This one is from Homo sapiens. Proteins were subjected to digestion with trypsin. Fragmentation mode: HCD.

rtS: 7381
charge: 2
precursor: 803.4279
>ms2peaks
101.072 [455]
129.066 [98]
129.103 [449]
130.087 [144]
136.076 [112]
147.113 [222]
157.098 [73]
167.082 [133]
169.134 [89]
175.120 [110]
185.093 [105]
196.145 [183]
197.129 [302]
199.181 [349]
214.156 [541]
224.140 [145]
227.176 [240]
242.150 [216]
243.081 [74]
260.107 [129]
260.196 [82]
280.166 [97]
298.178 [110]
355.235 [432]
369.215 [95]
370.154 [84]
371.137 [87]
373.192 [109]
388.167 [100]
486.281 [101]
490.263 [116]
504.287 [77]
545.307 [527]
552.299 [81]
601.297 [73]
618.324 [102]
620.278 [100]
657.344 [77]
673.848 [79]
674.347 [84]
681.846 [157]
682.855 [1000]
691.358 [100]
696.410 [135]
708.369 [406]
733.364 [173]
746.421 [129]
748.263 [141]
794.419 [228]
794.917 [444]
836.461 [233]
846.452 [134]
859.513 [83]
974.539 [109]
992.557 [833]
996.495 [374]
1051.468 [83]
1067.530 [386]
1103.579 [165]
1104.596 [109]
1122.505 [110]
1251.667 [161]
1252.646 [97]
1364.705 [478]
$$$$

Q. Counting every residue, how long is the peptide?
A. It has 14 residues.

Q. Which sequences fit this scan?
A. QLPSLAC(cam)KYPVSSR
Confidence: 0.99

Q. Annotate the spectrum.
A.
| m/z | ion |
|---|---|
| 101.072 | a1 |
| 136.076 | imm. Y |
| 157.098 | internal-PS-CO |
| 167.082 | internal-PS-H2O |
| 169.134 | internal-PV-CO |
| 175.120 | y1 |
| 185.093 | internal-PS |
| 197.129 | internal-PV |
| 214.156 | a2 |
| 224.140 | b2-H2O |
| 242.150 | b2 |
| 280.166 | internal-LPS-H2O |
| 298.178 | internal-LPS |
| 369.215 | internal-PSLA |
| 545.307 | y5 |
| 657.344 | internal-PSLAC(cam)K |
| 673.848 | y12-H2O²⁺ |
| 674.347 | y12-NH3²⁺ |
| 682.855 | y12²⁺ |
| 708.369 | y6 |
| 794.419 | p-H2O²⁺ |
| 794.917 | p-NH3²⁺ |
| 836.461 | y7 |
| 996.495 | y8 |
| 1067.530 | y9 |
| 1364.705 | y12 |

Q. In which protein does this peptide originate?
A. Lamina-associated polypeptide 2, isoform alpha (TMPO, P42166), residues 512 to 525.

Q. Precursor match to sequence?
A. Error +4.2 ppm vs. calculated m/z 803.4245.

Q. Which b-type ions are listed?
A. b2.

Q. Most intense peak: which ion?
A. m/z: 682.855 | Ion: y12²⁺ | Description: the last 12 residues (PSLACKYPVSSR), charge 2+